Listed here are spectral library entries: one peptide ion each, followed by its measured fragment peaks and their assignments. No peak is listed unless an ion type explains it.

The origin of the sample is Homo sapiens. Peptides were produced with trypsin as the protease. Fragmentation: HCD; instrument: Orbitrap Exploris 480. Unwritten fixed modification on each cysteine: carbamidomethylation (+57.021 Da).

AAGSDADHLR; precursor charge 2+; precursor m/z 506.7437
129.066   67 int AG
143.082   470 b_2
145.061   53 int GS
159.077   24 int DA-CO
175.120   264 y_1
187.072   25 int DA
200.104   125 b_3
203.068   27 int SD
216.098   37 int AGS
242.078   55 int GSD-H2O
260.088   60 int GSD
269.125   27 b_4-H2O
288.204   92 y_2
306.167   69 y_5 2+
331.126   26 int AGSD
363.678   97 y_6 2+
384.152   23 b_5-H2O
398.191   73 y_7-H2O 2+
402.163   25 b_5
407.197   195 y_7 2+
425.263   394 y_3
426.702   126 y_8-H2O 2+
435.708   405 y_8 2+
462.222   76 y_9-H2O 2+
471.226   333 y_9 2+
497.735   22 precursor-H2O 2+
522.285   21 y_4-H2O
540.290   221 y_4
611.327   412 y_5
709.329   21 y_6-NH3
726.354   344 y_6
813.387   258 y_7
852.399   99 y_8-H2O
853.385   84 y_8-NH3
870.408   999 y_8
923.438   21 y_9-H2O
941.446   110 y_9
Estimated confidence: 0.99

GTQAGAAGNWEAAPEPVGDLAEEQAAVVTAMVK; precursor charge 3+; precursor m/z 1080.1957
129.103   452 y_1-H2O
130.086   220 y_1-NH3
147.113   534 y_1
159.092   326 immonium W
169.133   413 int PV-CO
197.129   313 int PV
201.124   195 int VT
227.103   557 int PE
246.181   205 y_2
369.177   795 int EAAP
377.221   258 y_3
448.259   334 y_4
482.260   204 int PVGDL
549.306   766 y_5
553.297   191 int PVGDLA
595.272   451 int PEPVGD
648.374   881 y_6
747.443   478 y_7
779.390   219 y_15-NH3 2+
818.481   920 y_8
889.518   750 y_9
897.391   200 b_10-NH3
914.487   935 y_18 2+
1017.578   673 y_10
1027.536   526 y_20 2+
1114.491   314 b_12
1146.618   782 y_11
1167.521   524 b_13-H2O
1168.511   582 b_13-NH3
1185.529   791 b_13
1275.660   999 y_12
1346.702   952 y_13
1459.789   261 y_14
1631.826   404 y_16
1827.954   222 y_18
Estimated confidence: 0.99

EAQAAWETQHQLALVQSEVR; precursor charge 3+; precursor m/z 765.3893
159.092   175 immonium W
173.092   263 a_2
175.119   255 y_1
183.077   329 b_2-H2O
185.165   97 int LV-CO
200.103   344 int AQ
201.087   135 b_2
213.160   83 int LV
258.124   90 int AW
266.125   90 int QH
271.140   123 int AQA
274.188   237 y_2
311.135   999 b_3-H2O
316.130   83 int WE
329.145   267 b_3
382.173   471 b_4-H2O
400.183   140 b_4
453.209   178 b_5-H2O
471.219   85 b_5
490.263   193 y_4
495.232   66 int TQHQ
618.321   436 y_5
640.360   210 y_11 2+
717.389   488 y_6
754.913   199 y_13 2+
810.436   116 y_14-H2O 2+
819.434   255 y_14 2+
830.474   546 y_7
901.510   725 y_8
903.963   152 y_15-NH3 2+
912.474   594 y_15 2+
939.483   102 y_16-NH3 2+
947.992   546 y_16 2+
975.001   72 y_17-NH3 2+
983.511   454 y_17 2+
1014.594   599 y_9
1039.030   90 y_18-NH3 2+
1125.629   71 y_10-NH3
1142.653   537 y_10
1279.712   416 y_11
1407.771   82 y_12
1508.821   99 y_13
Estimated confidence: 0.99